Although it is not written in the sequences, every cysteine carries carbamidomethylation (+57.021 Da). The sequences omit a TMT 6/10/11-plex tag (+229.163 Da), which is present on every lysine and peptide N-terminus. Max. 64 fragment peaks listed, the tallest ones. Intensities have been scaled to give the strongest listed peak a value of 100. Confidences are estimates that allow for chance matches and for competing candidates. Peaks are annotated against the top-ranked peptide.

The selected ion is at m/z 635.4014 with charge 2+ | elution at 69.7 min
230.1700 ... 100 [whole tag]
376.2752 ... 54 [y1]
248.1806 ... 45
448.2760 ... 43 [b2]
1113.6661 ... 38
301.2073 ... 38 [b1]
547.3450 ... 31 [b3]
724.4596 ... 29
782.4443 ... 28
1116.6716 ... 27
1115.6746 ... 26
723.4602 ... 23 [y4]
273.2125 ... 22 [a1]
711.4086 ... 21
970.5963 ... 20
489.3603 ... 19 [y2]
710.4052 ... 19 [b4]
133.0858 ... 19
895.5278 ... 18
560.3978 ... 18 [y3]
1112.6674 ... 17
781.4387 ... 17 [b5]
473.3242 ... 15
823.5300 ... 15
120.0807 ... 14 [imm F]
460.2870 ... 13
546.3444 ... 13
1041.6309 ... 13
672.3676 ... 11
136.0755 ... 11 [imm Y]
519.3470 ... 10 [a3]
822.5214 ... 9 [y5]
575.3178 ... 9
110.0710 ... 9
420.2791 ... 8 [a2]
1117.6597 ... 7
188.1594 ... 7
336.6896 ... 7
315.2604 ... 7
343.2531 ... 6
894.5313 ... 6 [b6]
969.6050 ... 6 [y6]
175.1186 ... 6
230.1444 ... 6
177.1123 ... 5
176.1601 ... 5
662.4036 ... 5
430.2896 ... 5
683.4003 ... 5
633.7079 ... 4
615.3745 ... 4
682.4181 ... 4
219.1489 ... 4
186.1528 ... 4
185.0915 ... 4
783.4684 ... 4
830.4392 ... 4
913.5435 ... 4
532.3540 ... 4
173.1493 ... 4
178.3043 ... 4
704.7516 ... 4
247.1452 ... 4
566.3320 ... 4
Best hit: AFVYAIK [99%]
Mods: only the fixed ones
Monoisotopic mass: 1268.7898 Da
Share of listed intensity explained: 46%
Bond coverage: 6 of 6
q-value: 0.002
Measured neutral mass: 1268.788 Da
Specificity: one end was not made by the enzyme

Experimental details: Species listed for the study: Homo sapiens and Mus musculus. Sample conditions: method: TMT isobaric labelling, high pH reversed-phase fractionation, nanoLC-MS/MS DDA; fraction: fraction 7. Digestion: trypsin. The data were collected using HCD fragmentation.